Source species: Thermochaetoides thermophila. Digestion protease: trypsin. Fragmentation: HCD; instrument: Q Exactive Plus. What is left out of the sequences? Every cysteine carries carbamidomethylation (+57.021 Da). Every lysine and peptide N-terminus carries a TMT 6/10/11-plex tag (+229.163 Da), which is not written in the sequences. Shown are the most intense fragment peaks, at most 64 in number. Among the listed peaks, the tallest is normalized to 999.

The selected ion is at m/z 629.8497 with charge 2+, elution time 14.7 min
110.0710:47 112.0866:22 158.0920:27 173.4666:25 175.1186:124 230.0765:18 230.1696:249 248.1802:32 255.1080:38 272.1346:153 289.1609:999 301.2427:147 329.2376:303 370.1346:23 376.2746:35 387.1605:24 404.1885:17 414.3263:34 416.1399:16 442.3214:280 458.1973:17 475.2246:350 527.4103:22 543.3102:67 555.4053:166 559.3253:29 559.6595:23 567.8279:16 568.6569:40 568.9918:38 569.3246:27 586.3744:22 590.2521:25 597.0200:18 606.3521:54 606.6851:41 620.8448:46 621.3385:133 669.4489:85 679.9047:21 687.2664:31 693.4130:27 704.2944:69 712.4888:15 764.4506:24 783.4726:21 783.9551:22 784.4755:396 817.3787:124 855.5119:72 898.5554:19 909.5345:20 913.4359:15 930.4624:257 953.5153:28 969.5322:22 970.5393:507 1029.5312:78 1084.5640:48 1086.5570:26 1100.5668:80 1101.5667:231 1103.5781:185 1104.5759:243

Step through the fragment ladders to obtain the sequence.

Converting the precursor at m/z 629.8497 (2+) to neutral mass gives 1257.685 Da.

y ladder (C-terminus first), start = water + proton (19.018):
y1 175.1186: +156.1008 = R
y2 289.1609: +114.0423 = N
y3 404.1885: +115.0276 = D
y4 475.2246: +71.0361 = A
y5 590.2521: +115.0275 = D
y6 704.2944: +114.0423 = N
y7 817.3787: +113.0843 = L/I
y8 930.4624: +113.0837 = L/I
Remaining mass between the last y ion and MH+: 328.23 = V with the terminal +229.16

b ions in order from the N-terminus, measured from a proton (1.007):
b1 329.2376: +328.2303 = V with the terminal +229.16
b2 442.3214: +113.0838 = L/I
b3 555.4053: +113.0839 = L/I
b4 669.4489: +114.0436 = N
b5 784.4755: +115.0266 = D
b6 855.5119: +71.0364 = A
b7 970.5393: +115.0274 = D
From: last b ion; to: whole peptide (MH+ - H2O); difference: 270.14 = perhaps N + R (order unknown)

Matched peptide: VIINDADNR. Calculated mass: 1257.688 Da. Note that the steps do not separate L from I.

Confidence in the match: 99%
Assignments: R-NH3 immonium 112.0866, y1-NH3 158.0920, y1 175.1186, ND internal 230.0765, intact tag 230.1696, y2-NH3 272.1346, y2 289.1609, a1 301.2427, b1 329.2376, y3-NH3 387.1605, y3 404.1885, a2 414.3263, NDAD internal 416.1399, b2 442.3214, y4-NH3 458.1973, y4 475.2246, a3 527.4103, b3 555.4053, y5 590.2521, parent-H2O^2+ 620.8448, parent-NH3^2+ 621.3385, b4 669.4489, y6-NH3 687.2664, y6 704.2944, b5 784.4755, y7 817.3787, b6 855.5119, y8-NH3 913.4359, y8 930.4624, b7-NH3 953.5153, b7 970.5393